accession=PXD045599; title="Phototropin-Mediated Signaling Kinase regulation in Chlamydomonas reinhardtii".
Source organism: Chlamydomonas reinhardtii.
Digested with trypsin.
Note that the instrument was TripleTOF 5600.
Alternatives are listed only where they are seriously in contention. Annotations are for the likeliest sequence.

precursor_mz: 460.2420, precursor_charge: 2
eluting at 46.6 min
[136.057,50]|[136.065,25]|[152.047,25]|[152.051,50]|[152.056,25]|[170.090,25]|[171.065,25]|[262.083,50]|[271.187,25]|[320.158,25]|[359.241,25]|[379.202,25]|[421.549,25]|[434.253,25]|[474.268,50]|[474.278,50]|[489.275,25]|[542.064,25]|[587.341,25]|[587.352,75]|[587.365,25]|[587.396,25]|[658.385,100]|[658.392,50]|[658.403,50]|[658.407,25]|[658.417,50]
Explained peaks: {"y5": 587.352, "b2": 262.083, "y4": 474.268, "y6": 658.392}
Peptide call: NM[Oxidation]ALGELR - 90%
Modified residues: oxidation on M2; Calculated monoisotopic mass: 918.4593 Da; Precursor error: +11.0 ppm; Bonds covered: 3 of 7; From protein: Uncharacterized protein (CHLRE_12g509750v5, A8IKI9); Location: 404-411; Taxon: Chlamydomonas reinhardtii; Observed mass: 918.469 Da